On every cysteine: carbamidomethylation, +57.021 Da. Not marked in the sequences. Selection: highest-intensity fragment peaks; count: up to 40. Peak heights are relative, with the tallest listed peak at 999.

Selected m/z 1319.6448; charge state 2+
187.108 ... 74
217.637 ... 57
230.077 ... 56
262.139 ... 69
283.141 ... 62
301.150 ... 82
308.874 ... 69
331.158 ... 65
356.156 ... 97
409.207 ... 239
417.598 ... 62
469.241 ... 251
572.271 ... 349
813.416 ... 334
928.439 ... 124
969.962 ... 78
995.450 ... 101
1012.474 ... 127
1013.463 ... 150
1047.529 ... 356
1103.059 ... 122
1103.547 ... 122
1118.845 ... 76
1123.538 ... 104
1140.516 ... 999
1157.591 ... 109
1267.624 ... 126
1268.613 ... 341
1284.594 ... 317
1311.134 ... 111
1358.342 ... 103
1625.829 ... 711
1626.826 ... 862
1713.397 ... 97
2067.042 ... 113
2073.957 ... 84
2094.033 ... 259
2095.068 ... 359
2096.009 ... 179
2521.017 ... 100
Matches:
  SVNDQPSGNLPFLKPDDIQYFDK as its M+1 isotope	0.85
PTMs: none
Formula: C119H177N29O39
Share of listed intensity explained: 68%
Cleavages seen: 11 of 22
Protein match: Splicing factor 3B subunit 1 (SF3B1, O75533)
Taxon: Homo sapiens
Measured neutral mass: 2637.275 Da (M+1 peak)
Residues whose order the peaks leave open: S1-V2, D4-Q5, P6-L10, P11-L13, P15-D16, I18-Q19, D22-K23
Peak labels: 187.11 b2+, 230.08 ND internal, 262.14 y2+, 283.14 b3-H2O+, 301.15 b3+, 356.16 PSGN internal, 409.21 y3+, 469.24 PSGNL internal, 572.27 y4+, 813.42 y6+, 928.44 y7+, 995.45 b10-NH3+, 1012.47 b10+, 1047.53 y18++, 1140.52 y9+, 1268.61 y10+, 1625.83 y13+, 1626.83 y13+ M+1, 2094.03 y18+

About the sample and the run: The sample was obtained from Homo sapiens. Experimental condition: strain: U2OS; treatment: hydroxyurea; time: 24 h; extract: His10-SUMO-2 conjugate purification (denaturing). Proteolysis: trypsin. Fragmentation by HCD.